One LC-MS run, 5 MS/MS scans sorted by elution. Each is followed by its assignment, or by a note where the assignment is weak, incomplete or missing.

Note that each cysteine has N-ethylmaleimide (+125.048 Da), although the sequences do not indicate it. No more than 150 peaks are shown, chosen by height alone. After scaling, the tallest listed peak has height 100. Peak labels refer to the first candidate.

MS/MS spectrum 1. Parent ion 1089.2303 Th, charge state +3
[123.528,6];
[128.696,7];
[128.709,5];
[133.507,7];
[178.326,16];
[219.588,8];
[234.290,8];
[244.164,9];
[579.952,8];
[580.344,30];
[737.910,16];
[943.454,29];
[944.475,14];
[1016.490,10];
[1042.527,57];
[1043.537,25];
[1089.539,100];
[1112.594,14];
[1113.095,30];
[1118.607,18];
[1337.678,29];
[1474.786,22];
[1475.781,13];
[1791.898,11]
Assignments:
y2+ +PK: 244.16
y6+: 580.34
y12+: 1118.61
y16+: 1474.79
y16++: 737.91
y24++: 1112.59
b9+: 943.45
b10+ +V: 1042.53
b13+ +PPT: 1337.68
b18+: 1791.90
b10+ M+1: 1043.54
y24++ M+1: 1113.10
y16+ M+1: 1475.78
First choice: RTQAQVGSDVPPTPSAQAPATSPSSAPVPPAAPK
Match confidence: 60%
Other contenders: anything else - 40%

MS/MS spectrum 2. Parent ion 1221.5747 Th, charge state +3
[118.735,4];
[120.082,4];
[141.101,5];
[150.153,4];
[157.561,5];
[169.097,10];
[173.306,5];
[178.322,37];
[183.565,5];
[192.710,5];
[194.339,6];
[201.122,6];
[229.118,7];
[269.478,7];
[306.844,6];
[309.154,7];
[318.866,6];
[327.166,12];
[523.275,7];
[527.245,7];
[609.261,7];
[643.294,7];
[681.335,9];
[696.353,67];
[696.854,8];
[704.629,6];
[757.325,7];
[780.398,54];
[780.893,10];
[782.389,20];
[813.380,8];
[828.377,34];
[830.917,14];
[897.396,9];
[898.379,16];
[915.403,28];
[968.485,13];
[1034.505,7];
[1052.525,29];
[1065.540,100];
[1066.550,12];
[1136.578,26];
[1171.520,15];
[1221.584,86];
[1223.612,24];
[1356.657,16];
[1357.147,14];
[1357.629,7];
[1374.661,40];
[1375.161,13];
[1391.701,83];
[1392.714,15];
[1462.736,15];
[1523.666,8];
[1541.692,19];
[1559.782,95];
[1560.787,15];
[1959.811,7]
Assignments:
y5+: 523.28
y7+ +SA: 681.34
y8+ +T: 782.39
y10+ +SV: 968.49
y11+ +P: 1065.54
y12+ +A: 1136.58
y13+ +S: 1223.61
y15+ +PA: 1391.70
y15++: 696.35
y16+ +A: 1462.74
y17+ +P: 1559.78
y17++: 780.40
y18++ +T: 830.92
y23++: 1052.53
y31++: 1374.66
b2+ +DL: 229.12
b6+: 643.29
b8+ +NA: 828.38
b9+ +S: 915.40
b9-H2O+: 897.40
b9-NH3+: 898.38
a2+: 201.12
int PA-CO: 141.10
int PA: 169.10
int APAS: 327.17
y15++ M+1: 696.85
y17++ M+1: 780.89
y11+ M+1: 1066.55
y31++ M+1: 1375.16
y15+ M+1: 1392.71
y17+ M+1: 1560.79
First choice: DLLDDANASPSGSGASTPATSSTPAPASAPSVTSASSTTK
Match confidence: 90%
Other contenders: -

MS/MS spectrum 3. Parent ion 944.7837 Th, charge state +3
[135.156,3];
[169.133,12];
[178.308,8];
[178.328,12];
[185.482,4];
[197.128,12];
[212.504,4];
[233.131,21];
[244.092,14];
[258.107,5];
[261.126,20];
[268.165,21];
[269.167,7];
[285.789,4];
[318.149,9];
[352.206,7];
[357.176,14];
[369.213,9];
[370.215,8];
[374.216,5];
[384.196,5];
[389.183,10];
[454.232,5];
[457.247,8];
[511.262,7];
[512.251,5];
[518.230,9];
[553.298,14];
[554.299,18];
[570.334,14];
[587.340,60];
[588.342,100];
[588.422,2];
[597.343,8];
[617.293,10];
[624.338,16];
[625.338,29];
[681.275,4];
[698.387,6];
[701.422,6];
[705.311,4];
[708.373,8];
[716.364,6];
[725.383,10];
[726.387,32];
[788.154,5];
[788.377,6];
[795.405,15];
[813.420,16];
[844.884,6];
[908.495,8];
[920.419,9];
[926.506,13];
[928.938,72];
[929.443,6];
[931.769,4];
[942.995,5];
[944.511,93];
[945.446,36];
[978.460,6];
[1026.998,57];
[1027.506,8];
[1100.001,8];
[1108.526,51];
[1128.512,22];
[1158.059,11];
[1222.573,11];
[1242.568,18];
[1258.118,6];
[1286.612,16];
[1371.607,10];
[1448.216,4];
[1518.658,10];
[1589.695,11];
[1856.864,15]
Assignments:
y3+ +QAR: 374.22
y4+ +H: 511.26
y6+ +YN: 788.38
y9+ +PEN: 1128.51
y10+ +N: 1242.57
y11+ +E: 1371.61
y12+ +F: 1518.66
y13+ +A: 1589.70
y14++ +V: 844.88
y16+ +PA: 1856.86
y16++: 928.94
y17++ +V: 978.46
y18++ +P: 1027.00
y19++ +Y: 1108.53
y20++ +V: 1158.06
y21++ +E: 1222.57
y22++ +A: 1258.12
y23++ +G: 1286.61
b2+ +M(+15.99)L: 261.13
b3+ +G: 318.15
b4+ +A: 389.18
b5+ +E: 518.23
b6+ +V: 617.29
y16-NH3++: 920.42
y19-NH3++: 1100.00
b2-CH4SO+: 197.13
b5-CH4SO+: 454.23
b6-CH4SO+: 553.30
b7-CH4SO+: 716.36
a2+: 233.13
int EN: 244.09
int GAE: 258.11
int VPA: 268.17
int GAEV: 357.18
int YPVP: 457.25
int VPA M+1: 269.17
y16++ M+1: 929.44
y18++ M+1: 1027.51
First choice: M(+15.99)LGAEVYPVPAVAFENPENYNHQAR
Match confidence: 99%
Other contenders: -

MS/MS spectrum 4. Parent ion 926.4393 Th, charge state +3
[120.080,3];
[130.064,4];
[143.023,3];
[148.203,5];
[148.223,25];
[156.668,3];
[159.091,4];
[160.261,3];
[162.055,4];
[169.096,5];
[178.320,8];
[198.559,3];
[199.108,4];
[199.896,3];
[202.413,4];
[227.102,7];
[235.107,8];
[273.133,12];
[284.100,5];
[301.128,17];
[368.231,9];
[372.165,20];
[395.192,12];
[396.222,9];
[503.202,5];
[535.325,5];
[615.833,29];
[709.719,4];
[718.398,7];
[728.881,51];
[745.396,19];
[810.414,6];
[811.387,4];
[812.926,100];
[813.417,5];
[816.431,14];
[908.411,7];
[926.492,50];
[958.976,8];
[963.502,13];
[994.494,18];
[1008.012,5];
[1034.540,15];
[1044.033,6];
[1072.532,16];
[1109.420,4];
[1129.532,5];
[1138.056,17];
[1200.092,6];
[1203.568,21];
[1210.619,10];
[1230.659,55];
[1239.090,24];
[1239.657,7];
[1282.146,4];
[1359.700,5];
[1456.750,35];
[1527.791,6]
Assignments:
y6+: 718.40
y10+: 1210.62
y17++: 958.98
y18++ +A: 994.49
y19++ +V: 1044.03
y20++ +G: 1072.53
y21++ +M: 1138.06
y22++ +M: 1203.57
y23++ +A: 1239.09
b2+ +NW: 301.13
b3+ +A: 372.17
b4+ +M: 503.20
y21-NH3++: 1129.53
b2-NH3+: 284.10
a2+: 273.13
imm W: 159.09
First choice: NWAMMGVANGQNGHVYITDLDTIEK
Match confidence: 90%
Other contenders: -

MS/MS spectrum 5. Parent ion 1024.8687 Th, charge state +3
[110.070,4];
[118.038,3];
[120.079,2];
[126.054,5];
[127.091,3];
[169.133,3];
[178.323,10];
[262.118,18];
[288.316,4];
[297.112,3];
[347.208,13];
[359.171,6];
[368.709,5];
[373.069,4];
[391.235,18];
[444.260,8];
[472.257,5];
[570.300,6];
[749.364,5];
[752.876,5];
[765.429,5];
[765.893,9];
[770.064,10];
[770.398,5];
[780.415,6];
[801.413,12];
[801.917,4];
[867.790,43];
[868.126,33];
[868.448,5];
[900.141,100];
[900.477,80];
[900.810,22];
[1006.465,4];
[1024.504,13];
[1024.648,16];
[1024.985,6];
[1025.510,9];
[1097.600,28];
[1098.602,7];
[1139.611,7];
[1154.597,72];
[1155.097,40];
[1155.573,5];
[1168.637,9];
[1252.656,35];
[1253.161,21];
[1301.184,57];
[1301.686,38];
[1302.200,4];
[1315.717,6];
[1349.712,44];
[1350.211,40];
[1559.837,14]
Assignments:
y11+: 1097.60
y12+ +A: 1168.64
y13+ +F: 1315.72
y15+ +PF: 1559.84
y15++: 780.42
y22++: 1154.60
y26++: 1349.71
b3+ +FGG: 262.12
b5+ +LP: 472.26
b8+ +PPV: 765.43
b25++: 1252.66
b26++ +P: 1301.18
a5+: 444.26
int PPPV: 391.24
imm H: 110.07
imm F: 120.08
y11+ M+1: 1098.60
y22++ M+1: 1155.10
b25++ M+1: 1253.16
b26++ M+1: 1301.69
y26++ M+1: 1350.21
First choice: FGGLPPPVPPSTTQHPFFAPATTTGPLSPR
Match confidence: 90%
Other contenders: -

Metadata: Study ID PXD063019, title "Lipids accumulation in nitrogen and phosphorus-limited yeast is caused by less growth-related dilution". Species listed for the study: Yarrowia lipolytica and Rhodotorula toruloides. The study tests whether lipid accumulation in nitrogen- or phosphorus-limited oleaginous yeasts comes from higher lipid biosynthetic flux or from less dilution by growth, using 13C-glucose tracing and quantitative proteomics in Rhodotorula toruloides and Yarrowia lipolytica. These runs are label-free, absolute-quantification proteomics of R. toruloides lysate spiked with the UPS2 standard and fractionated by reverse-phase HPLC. Conditions of this sample: strain: IFO0880; material: cells; method: label-free data-dependent acquisition, Orbitrap Fusion Lumos. For digestion, trypsin was used. Which fragmentation method? HCD.